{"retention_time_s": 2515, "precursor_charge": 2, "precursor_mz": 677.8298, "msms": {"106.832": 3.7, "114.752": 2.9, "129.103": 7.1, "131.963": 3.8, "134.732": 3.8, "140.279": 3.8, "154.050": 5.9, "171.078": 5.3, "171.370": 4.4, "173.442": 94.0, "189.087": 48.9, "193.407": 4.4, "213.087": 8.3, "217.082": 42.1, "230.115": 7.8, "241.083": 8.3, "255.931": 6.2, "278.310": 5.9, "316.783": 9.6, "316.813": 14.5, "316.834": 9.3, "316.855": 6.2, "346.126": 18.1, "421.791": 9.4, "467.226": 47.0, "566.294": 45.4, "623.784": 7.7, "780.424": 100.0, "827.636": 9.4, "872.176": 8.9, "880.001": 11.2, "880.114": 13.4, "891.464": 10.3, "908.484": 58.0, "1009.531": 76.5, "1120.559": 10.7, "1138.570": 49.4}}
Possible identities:
* SEETQTLVREY [0.99]
Mods: none
Molecular formula: C57H91N15O23
Theoretical neutral mass: 1353.6412 Da
Error: +2.8 ppm
Explained intensity: 66%
Protein match: Elongation factor 1-gamma (EEF1G, P26641)
Position in protein: 406-416
Taxon: Homo sapiens
Order not shown by the fragments: S1-E2, T6-L7, R9-Y11
Fragment ions:
780.424	y6
1009.531	y8
908.484	y7
1138.570	y9
189.087	a2
467.226	y3
566.294	y4
217.082	b2
346.126	b3
1120.559	y9-H2O
891.464	y7-NH3
230.115	int. TQ

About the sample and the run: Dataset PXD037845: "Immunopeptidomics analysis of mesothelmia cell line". The sample derives from Homo sapiens. Keep in mind that nobody digested this sample with a protease before measuring it. MS used: Orbitrap Fusion.